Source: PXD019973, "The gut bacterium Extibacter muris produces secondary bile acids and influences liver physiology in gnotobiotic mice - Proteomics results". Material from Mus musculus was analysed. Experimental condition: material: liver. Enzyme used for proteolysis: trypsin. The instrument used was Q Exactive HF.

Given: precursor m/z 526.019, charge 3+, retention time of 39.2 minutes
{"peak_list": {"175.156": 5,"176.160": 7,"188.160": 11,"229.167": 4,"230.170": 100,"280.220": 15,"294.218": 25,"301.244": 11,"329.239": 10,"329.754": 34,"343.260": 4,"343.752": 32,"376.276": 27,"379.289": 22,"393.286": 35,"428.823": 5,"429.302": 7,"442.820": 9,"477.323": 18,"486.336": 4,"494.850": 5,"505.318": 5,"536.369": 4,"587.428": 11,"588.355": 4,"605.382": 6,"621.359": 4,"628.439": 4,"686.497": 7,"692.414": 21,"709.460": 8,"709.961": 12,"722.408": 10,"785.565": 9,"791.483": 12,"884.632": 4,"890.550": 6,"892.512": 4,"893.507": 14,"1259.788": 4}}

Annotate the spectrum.
y1 +K[TMT6plex]: 376.276
y2 +T: 477.323
y3 +Q: 605.382
y4 +S: 692.414
y5 +V: 791.483
y6 +V: 890.550
b1 +[TMT6plex]-K[TMT6plex]: 587.428
b1 2+: 294.218
b2 +V: 686.497
b2 2+: 343.752
b3 +V: 785.565
b3 2+: 393.286
b4 +V: 884.632
b4 2+: 442.820
b5 2+ +S: 486.336
y3-NH3: 588.355
tag ion: 230.170

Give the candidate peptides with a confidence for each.
1) [TMT6plex]-K[TMT6plex]VVVSQTK[TMT6plex] 0.99